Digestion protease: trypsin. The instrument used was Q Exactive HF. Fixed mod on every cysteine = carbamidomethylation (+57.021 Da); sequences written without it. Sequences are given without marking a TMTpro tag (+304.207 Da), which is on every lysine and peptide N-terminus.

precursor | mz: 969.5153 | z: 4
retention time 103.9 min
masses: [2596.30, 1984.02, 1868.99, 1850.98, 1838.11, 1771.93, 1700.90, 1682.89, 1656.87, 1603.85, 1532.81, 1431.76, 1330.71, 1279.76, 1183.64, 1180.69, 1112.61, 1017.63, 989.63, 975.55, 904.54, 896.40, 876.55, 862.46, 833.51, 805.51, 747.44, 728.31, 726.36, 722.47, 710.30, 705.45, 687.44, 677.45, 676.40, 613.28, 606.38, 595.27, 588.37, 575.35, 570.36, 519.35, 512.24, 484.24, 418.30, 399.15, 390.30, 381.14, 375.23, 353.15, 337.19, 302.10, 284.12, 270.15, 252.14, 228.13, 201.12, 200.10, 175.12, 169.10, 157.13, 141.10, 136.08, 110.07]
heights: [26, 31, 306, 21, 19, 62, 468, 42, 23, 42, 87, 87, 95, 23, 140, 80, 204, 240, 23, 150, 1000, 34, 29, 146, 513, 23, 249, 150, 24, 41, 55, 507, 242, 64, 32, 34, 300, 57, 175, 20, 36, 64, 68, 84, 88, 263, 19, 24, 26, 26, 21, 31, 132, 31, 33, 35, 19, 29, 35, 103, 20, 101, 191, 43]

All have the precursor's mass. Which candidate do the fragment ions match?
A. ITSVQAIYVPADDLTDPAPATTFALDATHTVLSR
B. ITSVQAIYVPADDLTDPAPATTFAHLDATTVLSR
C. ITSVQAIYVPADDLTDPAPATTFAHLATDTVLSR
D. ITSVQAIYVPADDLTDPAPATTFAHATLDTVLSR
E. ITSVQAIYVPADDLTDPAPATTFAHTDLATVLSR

B = ITSVQAIYVPADDLTDPAPATTFAHLDATTVLSR.

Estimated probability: 99%
Matched peaks: 175.12: y1, 375.23: y3, 575.35: y5, 676.40: y6, 747.44: y7, 862.46: y8, 975.55: y9, 1112.61: y10, 1183.64: y11, 1330.71: y12, 1431.76: y13, 1532.81: y14, 1603.85: y15, 1700.90: y16, 1771.93: y17, 1868.99: y18, 1984.02: y19, 2596.30: y25, 418.30: b1, 519.35: b2, 606.38: b3, 705.45: b4, 833.51: b5, 904.54: b6, 1017.63: b7, 1180.69: b8, 1279.76: b9, 1850.98: b33^2, 1682.89: y16-H2O, 588.37: b3-H2O, 687.44: b4-H2O, 390.30: a1, 677.45: a4, 805.51: a5, 876.55: a6, 989.63: a7, 141.10: int(PA-CO), 169.10: int(PA), 200.10: int(QA), 201.12: int(TV), 228.13: int(VQ), 252.14: int(PAT-H2O), 270.15: int(PAT), 284.12: int(PAD), 302.10: int(ADD), 337.19: int(PAPA), 399.15: int(PADD), 512.24: int(PADDL), 613.28: int(PADDLT), 110.07: H immonium, 136.08: Y immonium